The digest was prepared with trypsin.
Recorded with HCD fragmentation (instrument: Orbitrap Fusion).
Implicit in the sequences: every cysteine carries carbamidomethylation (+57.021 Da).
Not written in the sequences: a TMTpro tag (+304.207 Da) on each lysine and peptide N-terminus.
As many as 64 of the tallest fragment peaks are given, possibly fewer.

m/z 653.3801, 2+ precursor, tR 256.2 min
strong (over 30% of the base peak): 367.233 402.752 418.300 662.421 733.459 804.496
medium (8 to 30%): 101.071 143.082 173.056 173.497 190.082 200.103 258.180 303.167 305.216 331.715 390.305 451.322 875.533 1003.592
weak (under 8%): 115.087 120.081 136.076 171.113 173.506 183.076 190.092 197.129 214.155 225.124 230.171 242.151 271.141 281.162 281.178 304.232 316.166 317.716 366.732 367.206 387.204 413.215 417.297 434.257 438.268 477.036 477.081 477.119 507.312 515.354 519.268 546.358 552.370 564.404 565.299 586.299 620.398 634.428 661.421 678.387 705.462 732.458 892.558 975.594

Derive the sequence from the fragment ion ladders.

For the precursor at m/z 653.3801 in charge state 2+, the neutral mass is 1304.746 Da.

Take a proton (1.007) as the start and read the b series from the N-terminus:
b1 418.300: +417.293 = L/I with the terminal +304.21
b2 515.354: +97.054 = P
b3 662.421: +147.067 = F
b4 733.459: +71.038 = A
b5 804.496: +71.037 = A
b6 875.533: +71.037 = A
b7 1003.592: +128.059 = Q
From the end of the b ladder to the whole peptide (MH+, less water): 284.15 = possibly Q + R

Combined: LPFAAAQ[284.15]. These steps give only the mass of each gap. Any L could be I.

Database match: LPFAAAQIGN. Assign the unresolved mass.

284.15: IGN, 284.148 by calculation
The peptide's calculated mass is 1304.741 Da.

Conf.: 99%
Ions assigned:
ion	m/z
y2	190.082
y3	303.167
b1	418.300
b2	515.354
b3	662.421
b4	733.459
b5	804.496
b6	875.533
b7	1003.592
y2-NH3	173.056
y4-H2O	413.215
a1	390.305
a3	634.428
a4	705.462
a7	975.594
internal-AA-CO	115.087
internal-AA	143.082
internal-IG	171.113
internal-AQ	200.103
internal-QI-CO	214.155
internal-QI	242.151
internal-AAQ	271.141
internal-PFA	316.166
internal-PFAA	387.204
internal-PFAAAQ	586.299
imm Q	101.071
imm F	120.081
tag ion	305.216